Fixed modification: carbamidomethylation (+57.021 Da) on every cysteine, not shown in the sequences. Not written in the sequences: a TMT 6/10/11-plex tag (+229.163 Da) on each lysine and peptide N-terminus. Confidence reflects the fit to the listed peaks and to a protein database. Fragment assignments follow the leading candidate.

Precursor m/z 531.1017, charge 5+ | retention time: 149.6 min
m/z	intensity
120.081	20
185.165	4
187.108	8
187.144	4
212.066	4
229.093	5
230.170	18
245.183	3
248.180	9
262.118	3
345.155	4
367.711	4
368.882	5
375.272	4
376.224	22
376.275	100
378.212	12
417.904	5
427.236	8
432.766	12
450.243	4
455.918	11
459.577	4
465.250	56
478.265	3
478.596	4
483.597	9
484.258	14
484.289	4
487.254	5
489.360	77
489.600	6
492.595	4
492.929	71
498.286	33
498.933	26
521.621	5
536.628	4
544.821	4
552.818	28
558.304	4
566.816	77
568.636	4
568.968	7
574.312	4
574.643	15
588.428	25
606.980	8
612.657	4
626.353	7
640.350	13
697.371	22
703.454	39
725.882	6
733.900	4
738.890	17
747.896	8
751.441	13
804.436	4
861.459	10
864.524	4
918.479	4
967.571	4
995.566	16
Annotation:
mz,ion
376.28,y1 +K
489.36,y2 +I
245.18,y2++
588.43,y3 +V
703.45,y4 +D
751.44,b4
376.22,b4++
864.52,b5 +L
432.77,b5++
995.57,b6 +M
498.29,b6++
566.82,b7++ +H
378.21,b7+++
640.35,b8++ +F
427.24,b8+++
697.37,b9++ +N
465.25,b9+++
747.90,b10++ +T
498.93,b10+++
804.44,b11++ +L
536.63,b11+++
861.46,b12++ +N
574.64,b12+++
918.48,b13++ +N
612.66,b13+++
367.71,b4-NH3++
558.30,b7-NH3++
738.89,b10-H2O++
967.57,a6
229.09,internal NN
262.12,internal FN
120.08,imm. F
230.17,tag ion
Candidate peptides:
* RLHDLMHFNTLNNIDVIK (prob. 99%)
Modified residues: only the fixed ones | Molecular formula: C113[13C]8H197N31[15N]2O31S | Monoisotopic mass: 2650.4783 Da | Cleavages seen: 14 of 17 | Taxon: Homo sapiens

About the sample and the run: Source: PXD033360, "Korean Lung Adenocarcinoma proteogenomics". Sample from Homo sapiens. Conditions of this sample: material: lung tissue; clinical group: never-smoker lung adenocarcinoma without EGFR or ALK alteration; extract: tryptic peptides, high-pH reversed-phase fraction, global proteome; fraction: 19. The protease used was trypsin. MS instrument: Q Exactive | fragmentation: HCD.